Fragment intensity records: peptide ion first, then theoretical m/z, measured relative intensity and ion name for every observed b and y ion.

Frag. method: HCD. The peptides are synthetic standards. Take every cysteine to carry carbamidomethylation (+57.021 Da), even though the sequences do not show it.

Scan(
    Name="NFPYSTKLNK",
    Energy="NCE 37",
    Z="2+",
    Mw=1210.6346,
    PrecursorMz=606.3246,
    ions={147.113: (210, "y1"), 261.156: (240, "y2"), 262.119: (220, "b2"), 345.711: (10, "y6(2+)"), 359.171: (130, "b3"), 374.240: (240, "y3"), 427.243: (70, "y7(2+)"), 475.769: (540, "y8(2+)"), 502.335: (190, "y4"), 549.303: (30, "y9(2+)"), 603.382: (190, "y5"), 690.414: (1000, "y6"), 853.478: (570, "y7"), 950.531: (880, "y8")}
)

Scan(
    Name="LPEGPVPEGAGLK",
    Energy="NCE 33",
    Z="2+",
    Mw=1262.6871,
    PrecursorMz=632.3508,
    ions={147.113: (110, "y1"), 211.144: (250, "b2"), 260.197: (30, "y2"), 317.218: (50, "y3"), 336.190: (40, "y7(2+)"), 340.187: (130, "b3"), 388.255: (20, "y4"), 397.208: (90, "b4"), 434.250: (20, "y9(2+)"), 445.277: (110, "y5"), 462.761: (20, "y10(2+)"), 527.282: (10, "y11(2+)"), 574.320: (20, "y6"), 575.809: (1000, "y12(2+)"), 593.329: (70, "b6"), 671.372: (710, "y7"), 770.441: (30, "y8"), 867.493: (170, "y9"), 924.515: (410, "y10"), 1004.505: (40, "b11"), 1053.557: (210, "y11"), 1117.589: (10, "b12"), 1150.610: (50, "y12")}
)

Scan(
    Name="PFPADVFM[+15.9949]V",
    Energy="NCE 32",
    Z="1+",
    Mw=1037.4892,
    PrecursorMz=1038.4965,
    ions={245.128: (700, "b2"), 265.122: (340, "y2"), 342.181: (270, "b3"), 412.190: (370, "y3"), 413.218: (300, "b4"), 528.245: (1000, "b5"), 627.314: (640, "b6"), 774.382: (230, "b7"), 794.375: (950, "y7")}
)